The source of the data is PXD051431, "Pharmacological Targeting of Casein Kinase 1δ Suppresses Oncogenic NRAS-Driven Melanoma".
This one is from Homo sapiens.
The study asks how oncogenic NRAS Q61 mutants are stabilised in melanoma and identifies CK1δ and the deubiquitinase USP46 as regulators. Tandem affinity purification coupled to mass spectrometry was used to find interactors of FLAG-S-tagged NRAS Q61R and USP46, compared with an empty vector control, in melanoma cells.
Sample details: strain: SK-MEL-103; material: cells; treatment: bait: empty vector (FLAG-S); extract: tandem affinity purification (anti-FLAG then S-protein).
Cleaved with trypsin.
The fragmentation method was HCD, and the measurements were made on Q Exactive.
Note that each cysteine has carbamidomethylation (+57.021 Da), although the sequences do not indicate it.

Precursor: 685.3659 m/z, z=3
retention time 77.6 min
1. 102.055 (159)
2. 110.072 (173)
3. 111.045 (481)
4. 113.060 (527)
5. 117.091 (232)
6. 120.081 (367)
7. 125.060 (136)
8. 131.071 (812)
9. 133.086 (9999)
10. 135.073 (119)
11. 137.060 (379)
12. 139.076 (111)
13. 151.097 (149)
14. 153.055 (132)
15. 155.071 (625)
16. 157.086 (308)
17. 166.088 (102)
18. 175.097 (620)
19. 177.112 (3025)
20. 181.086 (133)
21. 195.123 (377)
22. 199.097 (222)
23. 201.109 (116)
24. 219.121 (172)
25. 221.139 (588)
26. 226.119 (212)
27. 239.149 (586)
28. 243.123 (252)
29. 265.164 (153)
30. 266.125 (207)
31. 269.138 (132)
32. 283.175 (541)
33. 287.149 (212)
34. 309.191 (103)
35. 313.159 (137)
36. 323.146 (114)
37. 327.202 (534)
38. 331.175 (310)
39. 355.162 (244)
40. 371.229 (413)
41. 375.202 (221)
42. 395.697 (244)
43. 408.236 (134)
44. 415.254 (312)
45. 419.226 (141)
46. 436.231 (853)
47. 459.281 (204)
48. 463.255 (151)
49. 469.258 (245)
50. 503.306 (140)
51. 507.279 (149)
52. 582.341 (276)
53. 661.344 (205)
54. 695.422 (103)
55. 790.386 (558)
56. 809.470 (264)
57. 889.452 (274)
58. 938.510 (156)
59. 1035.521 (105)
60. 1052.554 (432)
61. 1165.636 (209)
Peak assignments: 166.088: y1, 313.159: y2, 469.258: y3, 582.341: y4, 695.422: y5, 809.470: y6, 938.510: y7, 1052.554: y8, 1165.636: y9, 266.125: b2, 323.146: b3, 436.231: b4, 661.344: b6, 331.175: b6++, 790.386: b7, 395.697: b7++, 889.452: b8, 1035.521: y8-NH3, 408.236: a4, 102.055: immonium E, 110.072: immonium H, 120.081: immonium F
Candidates:
* HQGLPQEVLNENLLRFF (0.99)
Mods: none; Chemical formula: C94H144N26O26; Precursor error: +0.7 ppm; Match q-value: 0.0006